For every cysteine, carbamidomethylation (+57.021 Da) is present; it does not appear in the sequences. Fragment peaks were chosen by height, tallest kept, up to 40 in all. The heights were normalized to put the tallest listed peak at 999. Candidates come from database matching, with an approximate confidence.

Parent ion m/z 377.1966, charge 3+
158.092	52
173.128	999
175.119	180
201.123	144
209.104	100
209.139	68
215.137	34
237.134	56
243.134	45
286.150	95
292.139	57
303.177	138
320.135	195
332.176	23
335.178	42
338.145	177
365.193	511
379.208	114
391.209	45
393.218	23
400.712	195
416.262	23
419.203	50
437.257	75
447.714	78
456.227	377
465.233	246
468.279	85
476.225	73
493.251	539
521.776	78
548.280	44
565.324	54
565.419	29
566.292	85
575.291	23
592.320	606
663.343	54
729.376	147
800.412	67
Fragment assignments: 175.119 is y1 +R, 379.208 is y3 +GF, 493.251 is y4 +N, 592.320 is y5 +V, 729.376 is y6 +H, 365.193 is y6++, 800.412 is y7 +A, 400.712 is y7++, 465.233 is y8++ +E, 521.776 is y9++ +L, 201.123 is b2 +SL, 158.092 is y1-NH3, 476.225 is y4-NH3, 575.291 is y5-NH3, 456.227 is y8-H2O++, 173.128 is a2, 209.104 is internal AH, 209.139 is internal HV-CO, 215.137 is internal LE-CO, 237.134 is internal HV, 243.134 is internal LE, 320.135 is internal EAH-H2O, 338.145 is internal EAH
Leading candidate: SLEAHVNGFR, probability 0.99
Calculated monoisotopic mass: 1128.5676 Da
Mass error: +0.3 ppm
Protein match: FACT complex subunit SPT16 (SUPT16H, Q9Y5B9)
Location: 679-688
Organism: Homo sapiens

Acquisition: Biological source: Homo sapiens. Recorded for this sample: strain: NB4; material: cells; medium: RPMI-1640; method: label-free nanoLC-MS/MS, Q Exactive, Top10 HCD. Fragmentation by HCD.